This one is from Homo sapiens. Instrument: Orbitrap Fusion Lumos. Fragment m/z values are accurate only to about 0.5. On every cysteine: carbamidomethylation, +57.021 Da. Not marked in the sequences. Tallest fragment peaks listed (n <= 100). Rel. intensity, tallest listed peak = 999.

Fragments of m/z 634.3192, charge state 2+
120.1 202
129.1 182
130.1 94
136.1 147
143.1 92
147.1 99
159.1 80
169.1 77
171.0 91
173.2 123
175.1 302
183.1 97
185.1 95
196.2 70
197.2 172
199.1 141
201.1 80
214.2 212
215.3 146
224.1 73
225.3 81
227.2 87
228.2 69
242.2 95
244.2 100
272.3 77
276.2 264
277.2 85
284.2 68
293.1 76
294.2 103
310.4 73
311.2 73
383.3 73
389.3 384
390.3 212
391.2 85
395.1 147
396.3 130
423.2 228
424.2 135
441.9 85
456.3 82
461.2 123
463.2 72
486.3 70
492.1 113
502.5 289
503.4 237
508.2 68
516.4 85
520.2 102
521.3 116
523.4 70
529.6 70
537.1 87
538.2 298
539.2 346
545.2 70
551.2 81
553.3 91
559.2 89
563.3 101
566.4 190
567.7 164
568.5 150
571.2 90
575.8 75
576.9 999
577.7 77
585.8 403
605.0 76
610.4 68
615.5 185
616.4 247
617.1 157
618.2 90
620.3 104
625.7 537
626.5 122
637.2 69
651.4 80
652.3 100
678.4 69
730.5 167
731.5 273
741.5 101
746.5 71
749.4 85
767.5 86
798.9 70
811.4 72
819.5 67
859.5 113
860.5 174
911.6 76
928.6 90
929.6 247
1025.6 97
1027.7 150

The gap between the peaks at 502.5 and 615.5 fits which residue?
The match is leucine or isoleucine (L/I): gap 113.0, residue mass 113.1.

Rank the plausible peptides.
QLS[Phospho]EDLLLTR (prob. 0.99)

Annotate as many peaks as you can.
175.1,y1+
214.2,a2+
224.1,b2-H2O+
242.2,b2+
276.2,y2+
311.2,b3-H3PO4+
389.3,y3+
502.5,y4+
520.2,b4-H2O+
538.2,b4+
585.8,parent-H3PO4++
615.5,y5+
625.7,parent-H2O++
730.5,y6+
859.5,y7+
928.6,y8-H3PO4+

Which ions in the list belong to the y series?
y1, y2, y3, y4, y5, y6 and y7.

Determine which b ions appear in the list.
b2 and b4.

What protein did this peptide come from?
Coiled-coil domain-containing protein 69 (CCDC69, A6NI79), residues 239 to 248.